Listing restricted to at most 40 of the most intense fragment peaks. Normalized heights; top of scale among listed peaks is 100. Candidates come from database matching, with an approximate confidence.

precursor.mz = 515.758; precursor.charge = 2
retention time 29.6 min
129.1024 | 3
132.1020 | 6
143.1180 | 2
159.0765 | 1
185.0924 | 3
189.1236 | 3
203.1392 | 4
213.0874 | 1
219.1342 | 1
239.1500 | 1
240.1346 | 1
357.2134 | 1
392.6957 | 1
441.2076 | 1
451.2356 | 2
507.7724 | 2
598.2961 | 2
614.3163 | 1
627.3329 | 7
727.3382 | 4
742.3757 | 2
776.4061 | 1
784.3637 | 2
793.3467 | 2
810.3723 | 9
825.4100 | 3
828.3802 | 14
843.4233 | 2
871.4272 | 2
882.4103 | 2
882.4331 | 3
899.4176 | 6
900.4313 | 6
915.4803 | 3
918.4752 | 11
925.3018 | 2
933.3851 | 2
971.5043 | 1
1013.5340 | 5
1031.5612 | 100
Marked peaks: 132.1020 (y1 +L); 203.1392 (y2 +A); 915.4803 (y8); 213.0874 (b2 +DP); 828.3802 (b7); 899.4176 (b8 +A); 810.3723 (b7-H2O); 441.2076 (b8-H2O 2+); 185.0924 (a2)
Top hit: DPEKTQEAL - 85% or DPSAQISEAL - 15%
The evidence is split between these peptides.
Mods: none
Monoisotopic mass: 1029.4979 Da
Intensity explained: 21%
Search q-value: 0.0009
Protein's organism: Homo sapiens
Further peaks fit a co-eluting peptide: KEVEQQTGL [z=2] - 189.1236 (y2); 357.2134 (b3); 614.3163 (b5); 742.3757 (b6); 843.4233 (b7)

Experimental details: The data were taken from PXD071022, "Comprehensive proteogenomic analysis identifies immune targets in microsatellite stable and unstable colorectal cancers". This one is from Homo sapiens. Proteolytic digestion was not part of the sample preparation. Acquisition was done on Orbitrap Ascend.